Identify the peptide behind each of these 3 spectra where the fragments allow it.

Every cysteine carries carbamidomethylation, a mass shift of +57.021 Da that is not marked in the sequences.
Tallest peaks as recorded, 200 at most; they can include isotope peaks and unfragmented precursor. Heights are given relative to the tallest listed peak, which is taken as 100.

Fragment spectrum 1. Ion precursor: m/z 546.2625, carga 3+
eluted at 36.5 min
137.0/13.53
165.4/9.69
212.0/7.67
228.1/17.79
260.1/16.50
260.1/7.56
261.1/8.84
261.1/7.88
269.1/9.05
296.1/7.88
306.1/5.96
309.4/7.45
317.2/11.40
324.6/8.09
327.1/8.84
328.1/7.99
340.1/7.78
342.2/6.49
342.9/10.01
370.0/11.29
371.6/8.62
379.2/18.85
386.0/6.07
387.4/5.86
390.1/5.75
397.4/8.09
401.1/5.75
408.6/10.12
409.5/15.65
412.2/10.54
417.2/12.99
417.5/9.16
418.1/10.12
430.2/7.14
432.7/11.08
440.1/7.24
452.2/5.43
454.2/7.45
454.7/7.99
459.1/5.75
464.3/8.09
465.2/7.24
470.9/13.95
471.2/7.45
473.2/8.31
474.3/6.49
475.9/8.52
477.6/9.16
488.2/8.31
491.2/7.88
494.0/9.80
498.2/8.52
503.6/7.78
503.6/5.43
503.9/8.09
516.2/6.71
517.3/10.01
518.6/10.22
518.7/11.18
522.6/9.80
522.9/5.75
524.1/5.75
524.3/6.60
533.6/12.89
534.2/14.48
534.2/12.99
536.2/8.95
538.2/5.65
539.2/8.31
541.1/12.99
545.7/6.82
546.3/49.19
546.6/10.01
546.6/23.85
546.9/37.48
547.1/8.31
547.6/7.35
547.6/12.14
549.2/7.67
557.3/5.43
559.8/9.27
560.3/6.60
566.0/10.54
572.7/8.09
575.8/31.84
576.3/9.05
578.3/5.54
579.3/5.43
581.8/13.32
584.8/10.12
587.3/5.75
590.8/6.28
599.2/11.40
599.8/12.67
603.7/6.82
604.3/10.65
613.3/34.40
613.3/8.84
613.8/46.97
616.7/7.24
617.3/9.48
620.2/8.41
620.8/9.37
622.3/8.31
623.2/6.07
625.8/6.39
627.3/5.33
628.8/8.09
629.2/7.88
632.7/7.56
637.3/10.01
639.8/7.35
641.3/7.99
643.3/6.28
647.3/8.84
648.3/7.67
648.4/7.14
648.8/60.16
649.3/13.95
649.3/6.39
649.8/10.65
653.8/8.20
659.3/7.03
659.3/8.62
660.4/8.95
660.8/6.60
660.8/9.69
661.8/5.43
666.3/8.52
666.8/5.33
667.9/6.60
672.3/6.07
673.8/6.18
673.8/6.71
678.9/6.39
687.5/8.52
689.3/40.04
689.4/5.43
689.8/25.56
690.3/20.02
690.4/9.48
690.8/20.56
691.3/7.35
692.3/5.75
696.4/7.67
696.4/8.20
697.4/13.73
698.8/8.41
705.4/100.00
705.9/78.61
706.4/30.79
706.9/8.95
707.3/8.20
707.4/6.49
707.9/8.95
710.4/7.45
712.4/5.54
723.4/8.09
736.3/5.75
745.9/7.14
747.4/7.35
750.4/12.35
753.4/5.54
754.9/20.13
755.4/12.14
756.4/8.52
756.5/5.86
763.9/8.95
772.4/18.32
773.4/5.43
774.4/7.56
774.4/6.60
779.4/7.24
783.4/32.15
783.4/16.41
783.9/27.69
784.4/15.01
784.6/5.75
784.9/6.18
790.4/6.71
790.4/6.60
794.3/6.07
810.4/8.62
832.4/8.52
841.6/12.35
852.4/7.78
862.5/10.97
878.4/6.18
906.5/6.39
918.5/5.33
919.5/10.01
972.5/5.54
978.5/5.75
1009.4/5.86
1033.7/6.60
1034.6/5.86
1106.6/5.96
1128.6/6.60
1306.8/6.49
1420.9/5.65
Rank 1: not identified
Measured neutral mass: 1635.766 Da

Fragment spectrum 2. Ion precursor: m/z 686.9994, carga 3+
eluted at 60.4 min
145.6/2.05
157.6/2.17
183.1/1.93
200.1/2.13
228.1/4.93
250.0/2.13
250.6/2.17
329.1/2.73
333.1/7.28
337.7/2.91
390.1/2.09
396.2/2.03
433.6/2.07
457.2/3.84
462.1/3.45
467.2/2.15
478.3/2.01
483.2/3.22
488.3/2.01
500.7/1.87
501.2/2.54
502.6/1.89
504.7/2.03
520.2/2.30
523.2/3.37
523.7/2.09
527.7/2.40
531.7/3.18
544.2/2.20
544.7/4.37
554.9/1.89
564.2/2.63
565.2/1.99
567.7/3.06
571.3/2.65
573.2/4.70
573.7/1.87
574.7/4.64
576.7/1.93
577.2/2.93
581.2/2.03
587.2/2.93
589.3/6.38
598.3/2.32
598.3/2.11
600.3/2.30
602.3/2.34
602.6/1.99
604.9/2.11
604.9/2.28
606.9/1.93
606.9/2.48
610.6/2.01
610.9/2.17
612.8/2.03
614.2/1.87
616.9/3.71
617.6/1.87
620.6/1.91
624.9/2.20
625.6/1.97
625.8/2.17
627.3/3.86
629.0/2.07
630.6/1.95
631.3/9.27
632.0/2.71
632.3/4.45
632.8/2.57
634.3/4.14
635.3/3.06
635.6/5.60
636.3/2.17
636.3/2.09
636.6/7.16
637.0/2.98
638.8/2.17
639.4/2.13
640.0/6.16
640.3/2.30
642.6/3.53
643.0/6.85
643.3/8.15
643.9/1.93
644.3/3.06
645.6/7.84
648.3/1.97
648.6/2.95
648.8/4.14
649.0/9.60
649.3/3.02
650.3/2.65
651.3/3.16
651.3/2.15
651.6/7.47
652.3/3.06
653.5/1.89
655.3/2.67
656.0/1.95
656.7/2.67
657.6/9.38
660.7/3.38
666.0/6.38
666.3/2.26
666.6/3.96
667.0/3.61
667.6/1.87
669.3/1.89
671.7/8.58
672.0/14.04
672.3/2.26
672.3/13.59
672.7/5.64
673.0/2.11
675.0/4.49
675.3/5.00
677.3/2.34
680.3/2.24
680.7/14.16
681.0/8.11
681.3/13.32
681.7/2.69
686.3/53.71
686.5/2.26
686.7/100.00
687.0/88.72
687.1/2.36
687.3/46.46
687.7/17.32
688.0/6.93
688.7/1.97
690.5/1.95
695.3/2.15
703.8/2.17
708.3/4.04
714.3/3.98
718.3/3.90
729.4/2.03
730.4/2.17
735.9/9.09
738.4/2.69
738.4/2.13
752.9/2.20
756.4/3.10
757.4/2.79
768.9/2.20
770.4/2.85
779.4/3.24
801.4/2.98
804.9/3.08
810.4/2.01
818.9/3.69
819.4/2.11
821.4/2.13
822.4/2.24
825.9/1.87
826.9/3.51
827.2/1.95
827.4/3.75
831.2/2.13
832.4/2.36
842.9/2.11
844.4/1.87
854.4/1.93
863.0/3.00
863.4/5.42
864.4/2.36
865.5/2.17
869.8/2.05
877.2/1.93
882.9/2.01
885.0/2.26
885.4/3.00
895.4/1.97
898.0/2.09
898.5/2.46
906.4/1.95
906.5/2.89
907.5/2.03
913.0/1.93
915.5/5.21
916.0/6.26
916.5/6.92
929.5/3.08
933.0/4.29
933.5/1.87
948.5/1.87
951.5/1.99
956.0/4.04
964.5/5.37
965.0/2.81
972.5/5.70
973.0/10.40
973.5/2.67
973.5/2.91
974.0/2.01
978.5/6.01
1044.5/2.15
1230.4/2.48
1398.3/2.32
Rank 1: GGAAGM[Oxidation]AGAGAGAGARGGAAAGVEAR selected as M+1, almost certain, 98%
Molecular formula: C80H136N32O30S | Measured neutral mass: 2057.976 Da (M+1 peak)
Labelled peaks: b8 = 589.3, y6 = 602.3, b18-H2O²⁺ or y24³⁺ = 649.0, b18²⁺ = 657.6, y16²⁺ = 671.7, precursor-H2O³⁺ = 680.7, y18²⁺ = 735.9, y9 = 801.4, b13 = 916.5, y24²⁺ = 972.5, b15 = 1044.5

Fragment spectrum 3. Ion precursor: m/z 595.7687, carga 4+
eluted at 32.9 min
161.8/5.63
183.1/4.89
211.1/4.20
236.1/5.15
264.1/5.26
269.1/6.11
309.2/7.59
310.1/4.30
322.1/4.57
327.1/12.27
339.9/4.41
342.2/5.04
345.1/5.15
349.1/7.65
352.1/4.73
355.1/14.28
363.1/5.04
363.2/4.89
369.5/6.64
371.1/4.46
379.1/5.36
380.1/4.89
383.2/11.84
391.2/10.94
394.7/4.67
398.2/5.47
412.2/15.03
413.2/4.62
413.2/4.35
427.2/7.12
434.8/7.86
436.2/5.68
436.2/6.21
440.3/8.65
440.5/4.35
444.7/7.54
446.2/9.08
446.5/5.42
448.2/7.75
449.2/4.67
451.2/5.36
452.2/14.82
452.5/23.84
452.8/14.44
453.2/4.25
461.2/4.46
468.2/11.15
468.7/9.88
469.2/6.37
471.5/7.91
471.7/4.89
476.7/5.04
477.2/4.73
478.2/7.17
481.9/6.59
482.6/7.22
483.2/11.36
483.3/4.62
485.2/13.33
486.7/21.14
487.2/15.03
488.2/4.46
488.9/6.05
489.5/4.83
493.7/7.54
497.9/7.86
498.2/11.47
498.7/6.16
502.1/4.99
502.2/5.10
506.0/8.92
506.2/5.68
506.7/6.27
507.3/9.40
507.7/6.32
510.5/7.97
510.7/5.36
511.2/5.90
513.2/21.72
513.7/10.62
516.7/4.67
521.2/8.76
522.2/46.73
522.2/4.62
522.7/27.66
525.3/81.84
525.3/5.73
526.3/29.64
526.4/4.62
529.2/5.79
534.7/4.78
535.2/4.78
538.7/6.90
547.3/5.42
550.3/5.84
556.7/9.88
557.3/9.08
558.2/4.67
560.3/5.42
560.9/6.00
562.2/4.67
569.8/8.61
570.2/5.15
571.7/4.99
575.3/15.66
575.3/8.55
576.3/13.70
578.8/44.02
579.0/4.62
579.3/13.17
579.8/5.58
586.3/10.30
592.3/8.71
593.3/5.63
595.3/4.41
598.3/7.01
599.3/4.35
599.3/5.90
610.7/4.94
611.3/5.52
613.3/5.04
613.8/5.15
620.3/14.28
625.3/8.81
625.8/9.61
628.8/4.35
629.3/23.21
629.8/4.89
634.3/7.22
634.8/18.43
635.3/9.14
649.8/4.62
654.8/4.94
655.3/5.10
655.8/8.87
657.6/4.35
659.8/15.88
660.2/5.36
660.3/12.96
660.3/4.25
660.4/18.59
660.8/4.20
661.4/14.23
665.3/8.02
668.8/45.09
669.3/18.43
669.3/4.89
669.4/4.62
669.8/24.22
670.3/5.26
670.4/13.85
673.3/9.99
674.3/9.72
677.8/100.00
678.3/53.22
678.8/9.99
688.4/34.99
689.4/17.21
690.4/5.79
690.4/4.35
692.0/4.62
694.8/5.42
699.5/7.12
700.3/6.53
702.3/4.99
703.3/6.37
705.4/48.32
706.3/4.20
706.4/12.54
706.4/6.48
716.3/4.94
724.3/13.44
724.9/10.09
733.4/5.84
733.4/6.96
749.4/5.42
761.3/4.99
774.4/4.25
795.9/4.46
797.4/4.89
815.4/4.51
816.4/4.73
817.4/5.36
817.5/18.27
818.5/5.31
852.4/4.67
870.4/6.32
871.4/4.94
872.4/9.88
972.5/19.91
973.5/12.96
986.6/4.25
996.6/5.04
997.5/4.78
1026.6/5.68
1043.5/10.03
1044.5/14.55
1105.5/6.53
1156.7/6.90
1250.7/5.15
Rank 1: YGYLHLYDLESGVCICM[Oxidation]N[Deamidated]R, more likely than not, 80% / YGYLHLYDLESGVCICM[Oxidation]NR selected as M+1, less likely, 5%
Measured neutral mass: 2379.046 Da
Labelled peaks, taking the likeliest candidate: y7²⁺ = 485.2, b8²⁺ = 513.2, y9²⁺ = 557.3, b9²⁺ = 569.8, y4-H2O = 579.3, b10²⁺ = 634.8, b11-H2O²⁺ = 668.8, b11²⁺ = 677.8, y13²⁺ = 817.5, b16²⁺ = 972.5

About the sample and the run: In terms of species, the sample is from Homo sapiens. Sample details: strain: FreeStyle 293-F; material: cells; treatment: vehicle (DMSO); time: 10 min. The proteins had been digested by trypsin. Expect fragment mass errors of up to 0.5 m/z.